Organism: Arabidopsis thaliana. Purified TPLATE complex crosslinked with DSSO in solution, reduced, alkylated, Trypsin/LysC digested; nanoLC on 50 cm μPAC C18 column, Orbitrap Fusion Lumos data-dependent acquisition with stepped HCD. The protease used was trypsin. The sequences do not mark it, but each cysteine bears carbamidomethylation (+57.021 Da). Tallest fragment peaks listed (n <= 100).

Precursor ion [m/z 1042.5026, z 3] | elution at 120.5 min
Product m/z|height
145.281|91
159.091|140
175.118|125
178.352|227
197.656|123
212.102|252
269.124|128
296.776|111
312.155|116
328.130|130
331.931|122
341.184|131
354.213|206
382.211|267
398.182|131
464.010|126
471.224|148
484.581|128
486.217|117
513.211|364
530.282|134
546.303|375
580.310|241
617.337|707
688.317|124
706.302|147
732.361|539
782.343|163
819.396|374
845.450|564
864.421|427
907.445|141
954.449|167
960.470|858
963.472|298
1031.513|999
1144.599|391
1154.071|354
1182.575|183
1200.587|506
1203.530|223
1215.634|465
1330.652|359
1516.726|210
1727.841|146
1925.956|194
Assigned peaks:
175.118 → y1 +R
546.303 → y6
617.337 → y7 +A
732.361 → y8 +D
845.450 → y9 +I
960.470 → y10 +D
1031.513 → y11 +A
1144.599 → y12 +L
1215.634 → y13 +A
1330.652 → y14 +D
1516.726 → y15 +W
1727.841 → y17 +PN
864.421 → y17++
1925.956 → y19 +PT
963.472 → y19++
1154.071 → y24++
530.282 → b5
819.396 → b8 +GMT
1200.587 → b13
954.449 → y19-H2O++
1182.575 → b13-H2O
212.102 → internal PN
269.124 → internal PGGG
382.211 → internal PGGGI
398.182 → internal PNW
513.211 → internal PNWD
159.091 → imm W
ID: ILSDTGMTPGGGIPTPNWDALADIDAGGGVTR (probable)
Theoretical neutral mass: 3124.5135 Da; Backbone bonds with an ion: 15 of 31; Observed mass: 3124.486 Da; Stretches of unproven order: I1-T5, G6-T8, P9-I13, P14-T15, P16-N17, G27-T31